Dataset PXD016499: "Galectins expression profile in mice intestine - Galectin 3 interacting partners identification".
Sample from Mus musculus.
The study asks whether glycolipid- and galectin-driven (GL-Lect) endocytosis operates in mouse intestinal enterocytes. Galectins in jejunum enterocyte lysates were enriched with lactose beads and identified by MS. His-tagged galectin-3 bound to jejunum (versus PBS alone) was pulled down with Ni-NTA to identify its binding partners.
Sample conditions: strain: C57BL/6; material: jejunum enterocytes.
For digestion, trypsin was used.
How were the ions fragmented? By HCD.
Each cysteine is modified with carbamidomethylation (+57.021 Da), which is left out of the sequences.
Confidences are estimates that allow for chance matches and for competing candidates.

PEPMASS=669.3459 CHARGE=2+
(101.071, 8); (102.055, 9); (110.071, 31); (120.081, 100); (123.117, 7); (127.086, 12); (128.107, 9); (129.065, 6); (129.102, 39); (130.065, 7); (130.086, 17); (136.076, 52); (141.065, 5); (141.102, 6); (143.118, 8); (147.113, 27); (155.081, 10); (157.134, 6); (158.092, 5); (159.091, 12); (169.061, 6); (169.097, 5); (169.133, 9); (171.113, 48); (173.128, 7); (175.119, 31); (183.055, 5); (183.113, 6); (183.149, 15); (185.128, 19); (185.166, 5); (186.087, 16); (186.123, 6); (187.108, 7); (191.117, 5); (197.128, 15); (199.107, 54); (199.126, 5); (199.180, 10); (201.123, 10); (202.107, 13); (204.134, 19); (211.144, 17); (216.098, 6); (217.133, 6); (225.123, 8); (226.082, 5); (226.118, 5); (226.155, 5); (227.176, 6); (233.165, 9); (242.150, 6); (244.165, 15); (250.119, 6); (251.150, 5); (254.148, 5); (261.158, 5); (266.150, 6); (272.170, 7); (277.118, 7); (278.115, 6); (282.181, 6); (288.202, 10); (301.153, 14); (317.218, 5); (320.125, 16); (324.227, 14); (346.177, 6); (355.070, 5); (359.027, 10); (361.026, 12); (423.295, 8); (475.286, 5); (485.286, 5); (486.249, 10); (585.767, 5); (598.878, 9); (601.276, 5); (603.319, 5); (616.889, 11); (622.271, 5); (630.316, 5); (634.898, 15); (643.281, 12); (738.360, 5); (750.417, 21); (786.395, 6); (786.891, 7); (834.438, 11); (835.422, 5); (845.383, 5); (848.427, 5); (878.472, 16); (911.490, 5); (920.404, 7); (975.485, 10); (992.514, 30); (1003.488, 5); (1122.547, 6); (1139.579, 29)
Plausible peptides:
1) (+26.02)-TAFNQDSFLLR 65%
Peaks accounted for: imm. F = 120.081, b2 = 199.107, a2 = 171.113, y1 = 175.119, y8 = 992.514, y9 = 1139.579, y6 = 750.417, y7 = 878.472, y8-NH3 = 975.485, y2 = 288.202, imm. Q = 101.071, b3 = 346.177, y9-NH3 = 1122.547, y1-NH3 = 158.092